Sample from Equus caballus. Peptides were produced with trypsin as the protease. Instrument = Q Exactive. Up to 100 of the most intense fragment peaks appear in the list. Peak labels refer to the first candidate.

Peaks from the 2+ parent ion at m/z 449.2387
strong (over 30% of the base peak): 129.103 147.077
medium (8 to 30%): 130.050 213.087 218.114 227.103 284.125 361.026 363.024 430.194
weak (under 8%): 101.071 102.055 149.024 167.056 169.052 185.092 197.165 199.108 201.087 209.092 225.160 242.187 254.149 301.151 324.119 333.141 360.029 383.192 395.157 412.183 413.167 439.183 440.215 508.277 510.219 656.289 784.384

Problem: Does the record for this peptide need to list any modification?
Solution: No modification to report.

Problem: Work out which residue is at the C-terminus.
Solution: Glutamine [Q].

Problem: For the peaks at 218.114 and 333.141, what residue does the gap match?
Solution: They sit 115.027 apart, and that matches aspartate (D) (residue mass 115.027).

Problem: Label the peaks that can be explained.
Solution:
147.077 y1+
218.114 y2+
333.141 y3+
430.194 y4+
656.289 y6+
784.384 y7+
242.187 b2+
130.050 y1-NH3+
201.087 y2-NH3+
412.183 y4-H2O+
413.167 y4-NH3+
225.160 b2-NH3+
284.125 PDA internal
439.183 PEPD internal
510.219 PEPDA internal
101.071 imm(Q)
102.055 imm(E)

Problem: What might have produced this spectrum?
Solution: LKPEPDAQ
Confidence: confident